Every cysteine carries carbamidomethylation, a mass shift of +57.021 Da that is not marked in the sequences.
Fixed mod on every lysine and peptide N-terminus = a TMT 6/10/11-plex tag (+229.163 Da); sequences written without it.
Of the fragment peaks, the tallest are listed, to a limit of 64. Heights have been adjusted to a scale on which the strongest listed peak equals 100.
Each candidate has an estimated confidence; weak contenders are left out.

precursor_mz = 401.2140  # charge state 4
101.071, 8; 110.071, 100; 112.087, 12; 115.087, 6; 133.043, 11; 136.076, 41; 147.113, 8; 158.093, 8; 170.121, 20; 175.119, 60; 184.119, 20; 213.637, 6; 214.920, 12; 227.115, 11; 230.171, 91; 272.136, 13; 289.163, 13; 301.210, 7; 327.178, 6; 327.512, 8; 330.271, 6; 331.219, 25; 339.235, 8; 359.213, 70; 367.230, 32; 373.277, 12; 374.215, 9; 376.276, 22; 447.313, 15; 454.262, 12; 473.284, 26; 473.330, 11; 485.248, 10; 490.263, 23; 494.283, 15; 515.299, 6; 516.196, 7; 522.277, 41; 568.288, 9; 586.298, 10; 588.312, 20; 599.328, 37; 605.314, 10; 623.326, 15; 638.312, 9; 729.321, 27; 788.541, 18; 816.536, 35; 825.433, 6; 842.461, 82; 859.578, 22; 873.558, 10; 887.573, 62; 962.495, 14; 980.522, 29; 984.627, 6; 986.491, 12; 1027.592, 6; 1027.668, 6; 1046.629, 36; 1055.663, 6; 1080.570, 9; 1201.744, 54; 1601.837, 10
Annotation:
y(1): 175.12
y(3): 374.22
y(5): 599.33
y(7): 842.46
y(8)++: 490.26
y(8)+++: 327.18
y(9): 1080.57
b(1): 359.21
b(2): 522.28
b(3): 623.33
y(1)-NH3: 158.09
y(4)-NH3: 485.25
y(7)-NH3: 825.43
y(8)-NH3: 962.50
b(3)-H2O: 605.31
b(6)-NH3: 986.49
a(1): 331.22
a(2): 494.28
p: 1601.84
immonium Q: 101.07
immonium H: 110.07
immonium R-NH3: 112.09
immonium Y: 136.08
cleaved tag: 230.17
Best match: EYTHSRPQAQR
Est. probability: 99%
Alternatives: none close
Modified residues: only the fixed ones | Precursor mass error: -0.2 ppm | Explained intensity: 52% | Cleavages seen: 7 of 10 | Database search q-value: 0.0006 | Protein match: Tumor necrosis factor alpha-induced protein 8-like protein 2 (TNFAIP8L2, Q6P589) | Position in protein: 48-58 | Species: Homo sapiens

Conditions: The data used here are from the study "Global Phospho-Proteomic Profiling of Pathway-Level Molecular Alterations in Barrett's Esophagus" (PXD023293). The material is from Homo sapiens. Digested with trypsin. These spectra were measured on Q Exactive HF-X. Processing: isotope clusters collapsed and converted to charge 1; other peaks left as measured.